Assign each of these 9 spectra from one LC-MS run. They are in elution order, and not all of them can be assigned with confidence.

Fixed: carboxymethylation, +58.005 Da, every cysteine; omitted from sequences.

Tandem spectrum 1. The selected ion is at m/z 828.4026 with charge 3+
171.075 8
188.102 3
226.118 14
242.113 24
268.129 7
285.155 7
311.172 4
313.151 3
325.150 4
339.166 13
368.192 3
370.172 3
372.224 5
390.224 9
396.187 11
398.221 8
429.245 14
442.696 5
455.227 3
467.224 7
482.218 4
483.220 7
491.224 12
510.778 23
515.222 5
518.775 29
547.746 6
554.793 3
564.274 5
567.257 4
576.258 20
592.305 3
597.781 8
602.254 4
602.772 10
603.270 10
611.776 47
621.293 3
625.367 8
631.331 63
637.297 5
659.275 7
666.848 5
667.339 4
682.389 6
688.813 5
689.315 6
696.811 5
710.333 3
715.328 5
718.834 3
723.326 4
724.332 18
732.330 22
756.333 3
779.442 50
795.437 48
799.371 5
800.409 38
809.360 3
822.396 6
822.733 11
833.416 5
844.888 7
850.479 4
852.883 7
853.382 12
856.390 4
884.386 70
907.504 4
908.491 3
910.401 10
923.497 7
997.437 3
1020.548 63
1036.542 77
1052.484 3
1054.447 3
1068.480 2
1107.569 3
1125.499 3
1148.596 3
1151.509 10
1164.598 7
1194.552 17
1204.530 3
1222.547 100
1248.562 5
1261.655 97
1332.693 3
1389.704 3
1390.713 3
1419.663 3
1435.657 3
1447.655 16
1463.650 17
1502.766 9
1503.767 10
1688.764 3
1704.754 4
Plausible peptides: unassigned
Measured neutral mass: 2482.186 Da

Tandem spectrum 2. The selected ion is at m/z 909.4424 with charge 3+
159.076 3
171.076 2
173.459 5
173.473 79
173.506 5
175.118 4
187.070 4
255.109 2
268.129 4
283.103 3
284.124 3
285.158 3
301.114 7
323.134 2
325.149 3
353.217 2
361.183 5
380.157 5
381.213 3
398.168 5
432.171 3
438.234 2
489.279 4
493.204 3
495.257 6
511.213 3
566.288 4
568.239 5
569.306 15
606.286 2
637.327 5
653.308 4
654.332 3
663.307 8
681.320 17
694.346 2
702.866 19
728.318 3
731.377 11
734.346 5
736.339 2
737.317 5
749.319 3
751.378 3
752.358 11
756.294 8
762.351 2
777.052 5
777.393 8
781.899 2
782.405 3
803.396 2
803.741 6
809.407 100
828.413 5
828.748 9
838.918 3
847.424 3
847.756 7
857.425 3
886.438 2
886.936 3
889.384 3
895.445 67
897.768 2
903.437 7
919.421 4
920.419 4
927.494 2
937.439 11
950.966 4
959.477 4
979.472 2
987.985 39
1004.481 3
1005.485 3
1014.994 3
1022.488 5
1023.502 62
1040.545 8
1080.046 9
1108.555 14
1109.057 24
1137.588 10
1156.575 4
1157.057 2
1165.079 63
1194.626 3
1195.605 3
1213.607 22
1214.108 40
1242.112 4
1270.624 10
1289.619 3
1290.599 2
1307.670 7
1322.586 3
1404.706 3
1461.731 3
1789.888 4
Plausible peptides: none found
Measured neutral mass: 2725.305 Da

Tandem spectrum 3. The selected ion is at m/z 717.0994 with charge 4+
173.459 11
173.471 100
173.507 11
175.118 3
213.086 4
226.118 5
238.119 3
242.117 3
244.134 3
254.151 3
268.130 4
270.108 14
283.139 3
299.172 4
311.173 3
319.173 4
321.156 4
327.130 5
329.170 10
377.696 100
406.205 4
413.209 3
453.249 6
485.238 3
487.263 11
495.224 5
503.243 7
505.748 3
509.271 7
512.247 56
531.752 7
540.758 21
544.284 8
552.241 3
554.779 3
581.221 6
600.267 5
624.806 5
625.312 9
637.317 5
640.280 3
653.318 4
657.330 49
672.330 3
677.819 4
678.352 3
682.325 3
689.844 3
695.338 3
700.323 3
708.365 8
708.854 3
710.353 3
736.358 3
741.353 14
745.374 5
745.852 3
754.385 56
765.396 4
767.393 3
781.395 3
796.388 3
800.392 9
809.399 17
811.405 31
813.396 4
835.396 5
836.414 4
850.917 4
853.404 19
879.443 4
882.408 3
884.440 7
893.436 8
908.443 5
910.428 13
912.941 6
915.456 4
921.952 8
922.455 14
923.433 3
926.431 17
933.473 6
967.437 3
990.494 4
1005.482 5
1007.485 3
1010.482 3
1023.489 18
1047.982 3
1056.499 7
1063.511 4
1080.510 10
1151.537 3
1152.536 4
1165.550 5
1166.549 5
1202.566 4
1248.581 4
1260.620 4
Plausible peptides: no peptide assigned
Measured neutral mass: 2864.368 Da

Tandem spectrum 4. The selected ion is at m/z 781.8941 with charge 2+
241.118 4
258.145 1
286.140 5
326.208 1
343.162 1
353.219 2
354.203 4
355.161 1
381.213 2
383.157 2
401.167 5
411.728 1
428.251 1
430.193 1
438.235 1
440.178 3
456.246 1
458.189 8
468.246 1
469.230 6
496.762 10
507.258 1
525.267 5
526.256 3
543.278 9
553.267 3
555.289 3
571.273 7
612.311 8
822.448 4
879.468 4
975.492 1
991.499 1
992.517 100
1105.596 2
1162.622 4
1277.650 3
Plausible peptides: no reliable match
Measured neutral mass: 1561.774 Da

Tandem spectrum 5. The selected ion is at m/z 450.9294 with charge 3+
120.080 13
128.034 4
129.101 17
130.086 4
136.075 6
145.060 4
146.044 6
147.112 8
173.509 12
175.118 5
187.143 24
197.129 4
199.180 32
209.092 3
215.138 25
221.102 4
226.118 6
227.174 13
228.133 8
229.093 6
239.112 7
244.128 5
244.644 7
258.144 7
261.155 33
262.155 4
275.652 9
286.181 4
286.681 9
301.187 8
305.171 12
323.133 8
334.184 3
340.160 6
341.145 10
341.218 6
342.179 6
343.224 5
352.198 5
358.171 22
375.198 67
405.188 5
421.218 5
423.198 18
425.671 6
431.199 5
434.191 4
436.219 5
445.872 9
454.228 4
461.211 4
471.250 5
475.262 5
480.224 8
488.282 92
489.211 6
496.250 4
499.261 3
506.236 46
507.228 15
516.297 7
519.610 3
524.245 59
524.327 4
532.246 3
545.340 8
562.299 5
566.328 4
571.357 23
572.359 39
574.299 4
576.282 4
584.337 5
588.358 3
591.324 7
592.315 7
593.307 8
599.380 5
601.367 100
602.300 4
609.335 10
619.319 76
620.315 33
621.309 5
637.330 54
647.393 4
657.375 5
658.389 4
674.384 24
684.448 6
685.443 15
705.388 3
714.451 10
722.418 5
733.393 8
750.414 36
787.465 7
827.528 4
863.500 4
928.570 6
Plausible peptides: none found
Measured neutral mass: 1349.766 Da

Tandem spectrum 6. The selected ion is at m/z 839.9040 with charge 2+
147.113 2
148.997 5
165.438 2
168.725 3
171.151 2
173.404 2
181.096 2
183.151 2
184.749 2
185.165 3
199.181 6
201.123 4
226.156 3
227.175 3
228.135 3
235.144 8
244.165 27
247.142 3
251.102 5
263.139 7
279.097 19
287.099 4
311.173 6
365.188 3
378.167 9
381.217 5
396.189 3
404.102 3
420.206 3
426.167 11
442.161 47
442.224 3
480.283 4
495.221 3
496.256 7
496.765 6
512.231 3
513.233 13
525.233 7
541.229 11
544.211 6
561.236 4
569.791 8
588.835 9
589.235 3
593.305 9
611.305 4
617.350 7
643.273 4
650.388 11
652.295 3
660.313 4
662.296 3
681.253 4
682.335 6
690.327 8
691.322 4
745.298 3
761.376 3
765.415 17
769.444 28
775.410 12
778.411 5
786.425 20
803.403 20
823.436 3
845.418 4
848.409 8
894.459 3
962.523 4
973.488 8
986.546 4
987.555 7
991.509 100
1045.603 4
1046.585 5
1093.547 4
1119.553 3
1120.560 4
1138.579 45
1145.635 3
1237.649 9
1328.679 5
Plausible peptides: not identified
Measured neutral mass: 1677.793 Da

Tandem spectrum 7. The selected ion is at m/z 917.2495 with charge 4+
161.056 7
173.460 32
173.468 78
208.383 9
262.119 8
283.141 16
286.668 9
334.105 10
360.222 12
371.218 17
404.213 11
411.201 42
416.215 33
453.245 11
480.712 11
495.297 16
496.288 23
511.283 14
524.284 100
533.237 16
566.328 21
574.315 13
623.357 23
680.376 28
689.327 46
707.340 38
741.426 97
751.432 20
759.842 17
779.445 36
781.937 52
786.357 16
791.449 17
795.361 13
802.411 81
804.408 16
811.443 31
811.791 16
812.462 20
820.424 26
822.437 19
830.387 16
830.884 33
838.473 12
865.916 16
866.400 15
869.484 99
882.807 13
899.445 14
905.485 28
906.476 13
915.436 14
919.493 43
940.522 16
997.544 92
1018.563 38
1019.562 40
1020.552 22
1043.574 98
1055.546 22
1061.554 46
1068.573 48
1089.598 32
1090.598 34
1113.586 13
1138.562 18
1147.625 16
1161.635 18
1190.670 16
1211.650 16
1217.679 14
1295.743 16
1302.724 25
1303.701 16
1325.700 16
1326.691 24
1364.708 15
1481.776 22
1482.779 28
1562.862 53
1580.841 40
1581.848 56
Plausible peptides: no peptide assigned
Measured neutral mass: 3664.969 Da

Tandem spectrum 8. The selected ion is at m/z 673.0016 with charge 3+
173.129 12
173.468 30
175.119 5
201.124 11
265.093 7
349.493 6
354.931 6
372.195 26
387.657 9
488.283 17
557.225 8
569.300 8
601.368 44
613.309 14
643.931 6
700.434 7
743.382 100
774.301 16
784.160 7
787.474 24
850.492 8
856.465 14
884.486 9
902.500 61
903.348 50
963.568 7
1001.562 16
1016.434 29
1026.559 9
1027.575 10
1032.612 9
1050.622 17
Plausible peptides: unassigned
Measured neutral mass: 2015.983 Da

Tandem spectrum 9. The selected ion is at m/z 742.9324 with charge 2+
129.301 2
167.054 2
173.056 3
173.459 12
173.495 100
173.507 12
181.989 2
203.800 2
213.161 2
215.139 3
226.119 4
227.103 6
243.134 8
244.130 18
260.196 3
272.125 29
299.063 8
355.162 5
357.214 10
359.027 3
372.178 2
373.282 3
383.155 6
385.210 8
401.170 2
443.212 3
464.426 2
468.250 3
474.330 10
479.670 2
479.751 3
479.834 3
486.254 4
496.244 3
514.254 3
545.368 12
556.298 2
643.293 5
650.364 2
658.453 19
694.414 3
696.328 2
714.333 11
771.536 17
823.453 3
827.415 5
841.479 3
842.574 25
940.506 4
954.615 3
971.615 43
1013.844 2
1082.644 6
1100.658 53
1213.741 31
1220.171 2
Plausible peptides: none found
Measured neutral mass: 1483.850 Da

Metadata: Species of origin: Sus scrofa. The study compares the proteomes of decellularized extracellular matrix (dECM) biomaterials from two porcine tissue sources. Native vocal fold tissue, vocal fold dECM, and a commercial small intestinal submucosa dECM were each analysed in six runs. Experimental condition: material: vocal fold; treatment: decellularized. The sample was digested using trypsin. Instrument: Orbitrap Fusion.